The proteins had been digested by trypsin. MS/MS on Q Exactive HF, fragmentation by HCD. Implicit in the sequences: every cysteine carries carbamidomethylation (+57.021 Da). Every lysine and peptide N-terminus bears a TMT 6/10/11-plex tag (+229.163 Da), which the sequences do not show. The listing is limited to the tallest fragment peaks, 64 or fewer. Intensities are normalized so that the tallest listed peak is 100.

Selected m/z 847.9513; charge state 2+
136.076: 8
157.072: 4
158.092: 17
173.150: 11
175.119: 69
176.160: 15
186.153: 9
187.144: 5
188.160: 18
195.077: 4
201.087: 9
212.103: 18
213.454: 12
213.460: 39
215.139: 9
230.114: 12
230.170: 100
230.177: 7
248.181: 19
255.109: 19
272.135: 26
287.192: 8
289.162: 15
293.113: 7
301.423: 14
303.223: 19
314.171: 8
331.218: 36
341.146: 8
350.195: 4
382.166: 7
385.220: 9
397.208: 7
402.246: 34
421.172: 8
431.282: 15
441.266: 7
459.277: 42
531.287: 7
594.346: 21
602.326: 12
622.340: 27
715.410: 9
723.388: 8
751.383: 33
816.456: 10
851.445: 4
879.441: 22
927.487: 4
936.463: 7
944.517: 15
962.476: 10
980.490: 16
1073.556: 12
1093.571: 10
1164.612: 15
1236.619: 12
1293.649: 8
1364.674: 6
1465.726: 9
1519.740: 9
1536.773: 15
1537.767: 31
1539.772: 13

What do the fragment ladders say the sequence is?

The precursor appears at m/z 847.9513 with charge 2+; its neutral mass is 1693.888 Da.

y series | from C-terminus | start H2O + H+ (19.018):
y1 175.119: +156.101 = R
y2 289.162: +114.043 = N
y3 402.246: +113.084 = L/I
y4 531.287: +129.041 = E
y5 602.326: +71.039 = A
y6 715.410: +113.084 = L/I
y7 816.456: +101.046 = T
y8 944.517: +128.061 = Q
y9 1073.556: +129.039 = E
y10 1236.619: +163.063 = Y
y11 1364.674: +128.055 = Q
Last y -> MH+ (whole peptide): 330.22 = T with the terminal +229.16

Stepping through the b ions from the N-terminus, beginning from a proton (1.007):
b1 331.218: +330.211 = T with the terminal +229.16
b2 459.277: +128.059 = Q
b3 622.340: +163.063 = Y
b4 751.383: +129.043 = E
b5 879.441: +128.058 = Q
b6 980.490: +101.049 = T
b7 1093.571: +113.081 = L/I
b8 1164.612: +71.041 = A
b9 1293.649: +129.037 = E
Mass difference, last b ion to MH+ minus H2O: 383.24 = an unassigned stretch

The assignment is TQYEQTLAELNR, and calculation gives its mass as 1693.884 Da. The masses do not tell L from I, so that choice is not read from the ladders.

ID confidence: 0.99
Fragment ions: Y immonium (136.076), y1-NH3 (158.092), y1 (175.119), int. TL-CO (187.144), int. AE (201.087), int. QT-H2O (212.103), int. TL (215.139), int. QT (230.114), intact tag (230.170), y2-NH3 (272.135), y2 (289.162), int. YE (293.113), a1 (303.223), int. LAE (314.171), b1 (331.218), y3-NH3 (385.220), y3 (402.246), int. QYE (421.172), a2 (431.282), b2-H2O (441.266), b2 (459.277), y4 (531.287), a3 (594.346), y5 (602.326), b3 (622.340), y6 (715.410), a4 (723.388), b4 (751.383), y7 (816.456), a5 (851.445), b5 (879.441), y8-NH3 (927.487), y8 (944.517), b6-H2O (962.476), b6 (980.490), y9 (1073.556), b7 (1093.571), b8 (1164.612), y10 (1236.619), b9 (1293.649), y11 (1364.674)